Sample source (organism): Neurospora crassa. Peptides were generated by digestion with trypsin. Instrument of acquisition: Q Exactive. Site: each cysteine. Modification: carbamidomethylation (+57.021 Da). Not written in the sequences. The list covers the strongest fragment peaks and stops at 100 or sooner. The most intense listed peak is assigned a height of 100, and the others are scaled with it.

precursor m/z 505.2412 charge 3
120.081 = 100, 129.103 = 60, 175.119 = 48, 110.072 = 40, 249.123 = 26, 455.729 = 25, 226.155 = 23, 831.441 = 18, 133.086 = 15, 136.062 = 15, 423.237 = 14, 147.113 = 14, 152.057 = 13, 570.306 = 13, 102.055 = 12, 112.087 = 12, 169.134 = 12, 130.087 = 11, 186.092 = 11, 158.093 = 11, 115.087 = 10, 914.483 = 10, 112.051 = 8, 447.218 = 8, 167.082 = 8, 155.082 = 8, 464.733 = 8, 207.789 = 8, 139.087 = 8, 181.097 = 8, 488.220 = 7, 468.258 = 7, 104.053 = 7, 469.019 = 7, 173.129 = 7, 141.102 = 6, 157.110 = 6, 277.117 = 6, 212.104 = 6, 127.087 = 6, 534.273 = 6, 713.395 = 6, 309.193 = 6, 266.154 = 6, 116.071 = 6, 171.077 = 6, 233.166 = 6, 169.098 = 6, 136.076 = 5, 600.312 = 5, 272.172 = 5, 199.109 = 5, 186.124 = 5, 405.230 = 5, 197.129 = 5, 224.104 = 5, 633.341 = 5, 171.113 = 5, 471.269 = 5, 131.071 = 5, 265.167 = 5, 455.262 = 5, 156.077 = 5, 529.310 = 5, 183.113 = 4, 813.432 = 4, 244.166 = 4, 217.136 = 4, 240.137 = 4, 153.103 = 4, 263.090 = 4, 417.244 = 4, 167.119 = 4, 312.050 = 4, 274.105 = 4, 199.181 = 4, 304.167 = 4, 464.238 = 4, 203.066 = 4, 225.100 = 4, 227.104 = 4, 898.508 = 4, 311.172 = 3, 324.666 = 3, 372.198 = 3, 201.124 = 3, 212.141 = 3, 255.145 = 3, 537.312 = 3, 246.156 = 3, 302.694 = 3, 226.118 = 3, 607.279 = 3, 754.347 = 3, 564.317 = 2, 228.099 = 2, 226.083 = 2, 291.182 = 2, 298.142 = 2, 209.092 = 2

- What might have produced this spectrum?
  FEPKT[Phospho]PTVEMVR (0.98)

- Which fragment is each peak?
  102.055 imm. E
104.053 imm. M
112.087 imm. R-NH3
120.081 imm. F
157.110 y1-H2O
158.093 y1-NH3
175.119 y1
249.123 a2
277.117 b2
405.230 y3
534.273 y4
633.341 y5
813.432 y7-H2O
831.441 y7
914.483 y8-H3PO4

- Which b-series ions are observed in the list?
  b2.

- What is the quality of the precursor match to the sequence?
  Calculation gives m/z 505.2422, hence an error of -2.0 ppm.

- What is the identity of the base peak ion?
  You are looking at imm. F at m/z 120.081, which corresponds to the immonium ion of phenylalanine.

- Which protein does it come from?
  Uncharacterized protein (NCU04732, Q7S6H3), residues 616 to 627.